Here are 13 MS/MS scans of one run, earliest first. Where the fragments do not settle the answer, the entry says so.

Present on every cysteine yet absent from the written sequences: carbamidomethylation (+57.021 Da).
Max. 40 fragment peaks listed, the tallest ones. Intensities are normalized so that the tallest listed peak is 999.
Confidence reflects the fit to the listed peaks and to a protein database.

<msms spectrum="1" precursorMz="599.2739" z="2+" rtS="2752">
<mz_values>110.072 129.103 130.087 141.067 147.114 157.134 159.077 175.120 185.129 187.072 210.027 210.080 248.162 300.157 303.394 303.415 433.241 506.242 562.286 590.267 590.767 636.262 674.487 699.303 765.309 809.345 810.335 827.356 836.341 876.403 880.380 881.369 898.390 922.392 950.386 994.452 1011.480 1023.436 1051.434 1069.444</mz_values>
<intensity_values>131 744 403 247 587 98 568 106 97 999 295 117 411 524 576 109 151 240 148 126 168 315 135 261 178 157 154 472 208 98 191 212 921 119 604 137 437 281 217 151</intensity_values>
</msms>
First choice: GELAQDEANTK, carrying a sodium ion in place of a proton (+21.982 Da) at an undetermined site
Assignment confidence: fairly high, 90%
From protein: ATP synthase subunit gamma, mitochondrial (ATPsyngamma, O01666)
Precursor neutral mass: 1196.533 Da
Labelled peaks:
147.114  y_1+ +K
248.162  y_2+ +T
433.241  y_4+ +AN
562.286  y_5+ +E
827.356  y_7+ +QD[+21.9819]
898.390  y_8+ +A
1011.480  y_9+ +L
506.242  y_9++
187.072  b_2+ +GE
300.157  b_3+ +L
636.262  b_6+ +AQD[+21.9819]
765.309  b_7+ +E
836.341  b_8+ +A
950.386  b_9+ +N
1051.434  b_10+ +T
129.103  y_1-H2O+
130.087  y_1-NH3+
809.345  y_7-H2O+
810.335  y_7-NH3+
880.380  y_8-H2O+
881.369  y_8-NH3+
994.452  y_9-NH3+
159.077  a_2+
922.392  a_9+
1023.436  a_10+
590.267  precursor-H2O++
590.767  precursor-NH3++
157.134  int. LA-CO
185.129  int. LA

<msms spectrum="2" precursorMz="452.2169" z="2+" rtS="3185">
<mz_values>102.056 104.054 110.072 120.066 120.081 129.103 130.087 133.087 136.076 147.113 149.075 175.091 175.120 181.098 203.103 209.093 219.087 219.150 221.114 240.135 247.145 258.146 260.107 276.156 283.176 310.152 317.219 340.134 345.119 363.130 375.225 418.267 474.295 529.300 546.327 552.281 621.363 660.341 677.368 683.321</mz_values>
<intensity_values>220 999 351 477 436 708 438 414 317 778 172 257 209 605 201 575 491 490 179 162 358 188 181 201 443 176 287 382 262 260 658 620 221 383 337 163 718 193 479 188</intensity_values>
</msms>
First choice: MATHLETT
Assignment confidence: very low, 35%
Precursor neutral mass: 902.419 Da
Labelled peaks:
120.066  y_1+ +T
221.114  y_2+ +T
683.321  b_6+
102.056  y_1-H2O+
203.103  y_2-H2O+
175.091  a_2+
104.054  Imm-M
110.072  Imm-H

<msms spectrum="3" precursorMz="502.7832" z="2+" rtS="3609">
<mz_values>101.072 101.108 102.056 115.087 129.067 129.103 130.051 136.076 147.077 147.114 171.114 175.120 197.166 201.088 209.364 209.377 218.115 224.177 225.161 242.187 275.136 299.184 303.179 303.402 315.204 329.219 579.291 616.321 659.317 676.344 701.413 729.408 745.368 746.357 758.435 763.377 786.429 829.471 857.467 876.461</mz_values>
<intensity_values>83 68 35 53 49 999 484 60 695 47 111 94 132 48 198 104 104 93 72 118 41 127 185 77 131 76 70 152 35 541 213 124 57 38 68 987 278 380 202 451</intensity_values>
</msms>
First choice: KLSPFEQR
Assignment confidence: high, 99%
Mods: none
Bond coverage: 6 of 7
From protein: Cytochrome b-c1 complex subunit 8 (UQCR-Q, Q9VVH5)
Precursor neutral mass: 1003.552 Da
Peptide ends: one end was not made by the enzyme
Labelled peaks:
175.120  y_1+ +R
303.179  y_2+ +Q
579.291  y_4+ +FE
676.344  y_5+ +P
763.377  y_6+ +S
876.461  y_7+ +L
242.187  b_2+ +KL
329.219  b_3+ +S
659.317  y_5-NH3+
745.368  y_6-H2O+
746.357  y_6-NH3+
224.177  b_2-H2O+
225.161  b_2-NH3+
101.108  a_1+
101.072  Imm-Q
102.056  Imm-E

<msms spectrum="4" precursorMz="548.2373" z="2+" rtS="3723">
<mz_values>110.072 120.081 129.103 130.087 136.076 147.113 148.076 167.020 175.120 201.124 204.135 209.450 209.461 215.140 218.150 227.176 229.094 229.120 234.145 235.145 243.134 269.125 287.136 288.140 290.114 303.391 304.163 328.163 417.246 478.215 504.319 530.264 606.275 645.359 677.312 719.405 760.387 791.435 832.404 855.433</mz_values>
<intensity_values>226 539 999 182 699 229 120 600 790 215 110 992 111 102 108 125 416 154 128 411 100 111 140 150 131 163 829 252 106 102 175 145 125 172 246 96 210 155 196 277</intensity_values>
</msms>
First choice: [+27.9949]-FNEAQDESK
Assignment confidence: medium, 75%
Precursor neutral mass: 1094.460 Da
Labelled peaks:
147.113  y_1+ +K
234.145  y_2+ +S
478.215  y_4+ +DE
606.275  y_5+ +Q
677.312  y_6+ +A
290.114  b_2+ +[+27.9949]-FN
129.103  y_1-H2O+
130.087  y_1-NH3+
148.076  a_1+
120.081  Imm-F

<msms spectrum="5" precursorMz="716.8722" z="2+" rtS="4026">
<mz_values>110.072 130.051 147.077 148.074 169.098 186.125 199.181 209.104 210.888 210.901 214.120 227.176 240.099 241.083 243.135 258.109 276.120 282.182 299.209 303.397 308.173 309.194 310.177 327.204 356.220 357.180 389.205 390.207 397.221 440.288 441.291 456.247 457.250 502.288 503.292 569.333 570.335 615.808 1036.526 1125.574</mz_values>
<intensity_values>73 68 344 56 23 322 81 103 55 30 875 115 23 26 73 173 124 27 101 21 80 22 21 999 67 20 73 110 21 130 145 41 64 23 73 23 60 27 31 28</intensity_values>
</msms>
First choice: AHVHYVVTEHGIA
Assignment confidence: low, 60%
Precursor neutral mass: 1431.730 Da
Labelled peaks:
397.221  y_4+
1125.574  y_10+
209.104  b_2+ +AH
308.173  b_3+ +V
1036.526  b_9+
615.808  b_11++ +HG
110.072  Imm-H

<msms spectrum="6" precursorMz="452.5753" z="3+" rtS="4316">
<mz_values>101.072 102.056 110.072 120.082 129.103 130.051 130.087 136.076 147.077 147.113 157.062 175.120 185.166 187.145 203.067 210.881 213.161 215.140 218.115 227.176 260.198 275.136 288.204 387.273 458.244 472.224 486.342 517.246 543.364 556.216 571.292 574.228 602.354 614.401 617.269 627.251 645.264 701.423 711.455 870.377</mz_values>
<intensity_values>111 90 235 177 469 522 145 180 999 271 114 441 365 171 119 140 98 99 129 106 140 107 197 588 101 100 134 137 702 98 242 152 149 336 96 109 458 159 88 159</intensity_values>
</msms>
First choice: TGYHDAPAGVVLR
Assignment confidence: high, 99%
Mods: none
Bond coverage: 8 of 12
From protein: Cytochrome c1, heme protein, mitochondrial (Cyt-c1, Q9VRL0)
Precursor neutral mass: 1354.704 Da
Peptide ends: one end was not made by the enzyme
Labelled peaks:
175.120  y_1+ +R
288.204  y_2+ +L
387.273  y_3+ +V
486.342  y_4+ +V
543.364  y_5+ +G
614.401  y_6+ +A
711.455  y_7+ +P
574.228  b_5+
645.264  b_6+ +A
870.377  b_9+ +PAG
556.216  b_5-H2O+
627.251  b_6-H2O+
617.269  a_6+
185.166  int. VL-CO
213.161  int. VL
110.072  Imm-H
136.076  Imm-Y

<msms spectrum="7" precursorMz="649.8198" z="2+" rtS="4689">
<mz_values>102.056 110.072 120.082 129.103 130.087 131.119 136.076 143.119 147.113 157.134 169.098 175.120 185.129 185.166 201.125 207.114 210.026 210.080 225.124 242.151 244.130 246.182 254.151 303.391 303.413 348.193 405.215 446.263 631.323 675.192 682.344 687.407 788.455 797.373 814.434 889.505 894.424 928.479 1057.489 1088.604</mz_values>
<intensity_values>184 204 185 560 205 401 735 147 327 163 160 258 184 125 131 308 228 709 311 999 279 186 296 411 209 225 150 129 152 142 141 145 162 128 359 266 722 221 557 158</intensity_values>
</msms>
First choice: LQYPDTYGDVK
Assignment confidence: high, 99%
Mods: none
Bond coverage: 6 of 10
From protein: Glycine cleavage system P protein (Gldc, Q9VH09)
Precursor neutral mass: 1297.625 Da
Peptide ends: one end was not made by the enzyme
Labelled peaks:
147.113  y_1+ +K
246.182  y_2+ +V
682.344  y_6+
797.373  y_7+ +D
894.424  y_8+ +P
1057.489  y_9+ +Y
242.151  b_2+ +LQ
405.215  b_3+ +Y
129.103  y_1-H2O+
130.087  y_1-NH3+
225.124  b_2-NH3+
136.076  Imm-Y

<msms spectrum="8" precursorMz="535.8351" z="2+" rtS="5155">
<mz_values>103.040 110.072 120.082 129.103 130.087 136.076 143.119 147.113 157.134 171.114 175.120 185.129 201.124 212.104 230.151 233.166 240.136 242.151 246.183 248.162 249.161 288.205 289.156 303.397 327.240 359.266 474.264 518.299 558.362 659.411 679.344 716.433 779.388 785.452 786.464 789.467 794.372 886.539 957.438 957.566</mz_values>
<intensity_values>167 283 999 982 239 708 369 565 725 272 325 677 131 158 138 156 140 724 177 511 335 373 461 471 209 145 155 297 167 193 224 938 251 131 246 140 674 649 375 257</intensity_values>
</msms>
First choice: LAGLGTGAAIVK
Assignment confidence: high, 99%
Mods: none
Bond coverage: 8 of 11
From protein: GEO09659p1 (Dmel\CG13220, Q6NP72)
Precursor neutral mass: 1069.656 Da
Peptide ends: one end was not made by the enzyme
Labelled peaks:
147.113  y_1+ +K
246.183  y_2+ +V
359.266  y_3+ +I
558.362  y_6+ +GAA
659.411  y_7+ +T
716.433  y_8+ +G
886.539  y_10+ +GL
185.129  b_2+ +LA
242.151  b_3+ +G
129.103  y_1-H2O+
130.087  y_1-NH3+
157.134  a_2+

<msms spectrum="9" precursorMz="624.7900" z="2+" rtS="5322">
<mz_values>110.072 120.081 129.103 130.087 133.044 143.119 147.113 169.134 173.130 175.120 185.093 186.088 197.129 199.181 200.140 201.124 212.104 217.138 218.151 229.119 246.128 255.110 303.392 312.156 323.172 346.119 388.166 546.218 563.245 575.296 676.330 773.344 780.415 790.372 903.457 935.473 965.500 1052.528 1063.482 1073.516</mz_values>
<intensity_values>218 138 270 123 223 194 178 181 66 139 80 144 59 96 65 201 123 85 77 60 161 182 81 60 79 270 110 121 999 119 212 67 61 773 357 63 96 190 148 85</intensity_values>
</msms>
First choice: ANCINIPCMR
Assignment confidence: high, 99%
Mods: only the fixed ones
Bond coverage: 6 of 9
From protein: Sideroflexin-1-3 (Sfxn1-3, Q9VN13)
Precursor neutral mass: 1247.565 Da
Peptide ends: one end was not made by the enzyme
Labelled peaks:
175.120  y_1+ +R
563.245  y_4+ +PCM
676.330  y_5+ +I
790.372  y_6+ +N
903.457  y_7+ +I
1063.482  y_8+ +C
186.088  b_2+ +AN
346.119  b_3+ +C
546.218  y_4-NH3+
773.344  y_6-NH3+
388.166  int. NCI
133.044  Imm-C(cam)

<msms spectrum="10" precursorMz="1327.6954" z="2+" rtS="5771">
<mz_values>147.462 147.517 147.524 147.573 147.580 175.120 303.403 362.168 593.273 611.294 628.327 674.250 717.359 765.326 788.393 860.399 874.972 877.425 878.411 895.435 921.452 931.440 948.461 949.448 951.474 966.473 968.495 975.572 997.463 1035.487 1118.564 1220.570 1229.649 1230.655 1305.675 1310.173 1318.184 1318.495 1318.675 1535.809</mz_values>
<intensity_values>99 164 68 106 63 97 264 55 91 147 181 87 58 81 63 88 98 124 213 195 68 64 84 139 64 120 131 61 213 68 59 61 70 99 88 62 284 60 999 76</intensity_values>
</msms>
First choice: QGIYVNTEGRPQQTLPGVSPPGMAR as its M+1 isotope
Assignment confidence: low, 60%
Precursor neutral mass: 2653.376 Da (M+1 peak)
Labelled peaks:
175.120  y_1+ +R
628.327  y_6+
968.495  y_10+
1535.809  y_15+
874.972  y_17++ +GR
1118.564  b_10+
611.294  y_6-NH3+
951.474  y_10-NH3+
1318.184  precursor-H2O++
1318.675  precursor-NH3++

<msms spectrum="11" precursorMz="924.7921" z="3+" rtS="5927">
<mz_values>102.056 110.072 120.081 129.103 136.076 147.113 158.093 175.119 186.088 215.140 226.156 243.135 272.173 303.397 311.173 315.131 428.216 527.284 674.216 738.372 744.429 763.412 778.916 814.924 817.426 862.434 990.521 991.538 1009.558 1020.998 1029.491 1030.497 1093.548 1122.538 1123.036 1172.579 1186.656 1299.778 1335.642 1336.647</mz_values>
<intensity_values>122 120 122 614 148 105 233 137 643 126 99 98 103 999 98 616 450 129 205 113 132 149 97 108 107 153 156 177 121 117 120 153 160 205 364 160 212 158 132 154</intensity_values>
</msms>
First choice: NAELVWAQEEHKNQGSWTYVQPR as its M+2 isotope
Assignment confidence: fairly high, 90%
Mods: none
Bond coverage: 10 of 22
From protein: 2-oxoglutarate dehydrogenase, mitochondrial (Ogdh1, A8JNU6)
Precursor neutral mass: 2771.354 Da (M+2 peak)
Labelled peaks:
175.119  y_1+ +R
272.173  y_2+ +P
763.412  y_6+
1093.548  y_9+ +GSW
1335.642  y_11+ +NQ
1029.491  y_17++
1122.538  y_18++ +W
186.088  b_2+ +NA
315.131  b_3+ +E
428.216  b_4+ +L
527.284  b_5+ +V
158.093  a_2+
215.140  int. EL-CO
243.135  int. EL
102.056  Imm-E
110.072  Imm-H
136.076  Imm-Y
1123.036  y_18++ 13C
1336.647  y_11+ 13C

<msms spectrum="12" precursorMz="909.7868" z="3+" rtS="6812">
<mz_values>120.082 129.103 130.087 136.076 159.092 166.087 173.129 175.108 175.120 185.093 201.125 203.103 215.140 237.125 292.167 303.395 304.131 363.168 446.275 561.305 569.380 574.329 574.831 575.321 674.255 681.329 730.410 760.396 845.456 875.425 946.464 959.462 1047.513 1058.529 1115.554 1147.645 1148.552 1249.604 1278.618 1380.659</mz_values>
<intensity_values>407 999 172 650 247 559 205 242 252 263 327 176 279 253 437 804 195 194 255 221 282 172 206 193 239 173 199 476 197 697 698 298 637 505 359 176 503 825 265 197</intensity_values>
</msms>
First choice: TTWGDRELVGYTVTTTADNAETGLR
Assignment confidence: high, 99%
Mods: none
Bond coverage: 14 of 24
From protein: AT02348p (UQCR-C2, Q9VV75)
Precursor neutral mass: 2726.339 Da
Peptide ends: one end was not made by the enzyme
Labelled peaks:
175.120  y_1+ +R
446.275  y_4+ +TGL
575.321  y_5+ +E
760.396  y_7+ +NA
875.425  y_8+ +D
946.464  y_9+ +A
1047.513  y_10+ +T
1148.552  y_11+ +T
1249.604  y_12+ +T
203.103  b_2+ +TT
959.462  b_8+
1058.529  b_9+ +V
1115.554  b_10+ +G
1278.618  b_11+ +Y
185.093  b_2-H2O+
681.329  b_12-H2O++
175.108  a_2+
173.129  int. TV-CO
201.125  int. TV
136.076  Imm-Y
159.092  Imm-W

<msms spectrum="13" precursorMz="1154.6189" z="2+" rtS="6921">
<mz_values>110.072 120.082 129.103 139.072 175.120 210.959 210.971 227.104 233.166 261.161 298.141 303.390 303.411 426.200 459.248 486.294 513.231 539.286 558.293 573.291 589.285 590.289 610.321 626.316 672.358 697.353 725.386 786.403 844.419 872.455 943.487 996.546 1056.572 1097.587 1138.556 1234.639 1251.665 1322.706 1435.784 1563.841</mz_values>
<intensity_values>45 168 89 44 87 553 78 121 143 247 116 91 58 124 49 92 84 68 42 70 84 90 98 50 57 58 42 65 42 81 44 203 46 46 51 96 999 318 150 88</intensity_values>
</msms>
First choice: FIVSPEAQLAPGTPLNVNHFR as its M+1 isotope
Assignment confidence: high, 99%
Mods: none
Bond coverage: 12 of 20
From protein: Large ribosomal subunit protein uL3m (mRpL3, Q9VXQ0)
Precursor neutral mass: 2307.223 Da (M+1 peak)
Labelled peaks:
175.120  y_1+ +R
459.248  y_3+ +HF
573.291  y_4+ +N
672.358  y_5+ +V
786.403  y_6+ +N
996.546  y_8+ +PL
1097.587  y_9+ +T
1251.665  y_11+ +PG
1322.706  y_12+ +A
1435.784  y_13+ +L
1563.841  y_14+ +Q
261.161  b_2+ +FI
872.455  b_8+
1056.572  b_10+ +LA
1234.639  y_11-NH3+
233.166  a_2+
227.104  int. PE
298.141  int. PEA
426.200  int. PEAQ
539.286  int. PEAQL
610.321  int. PEAQLA
110.072  Imm-H
120.082  Imm-F

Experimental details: Organism: Drosophila melanogaster. Proteolytic enzyme: trypsin. Fragment ions were generated by HCD.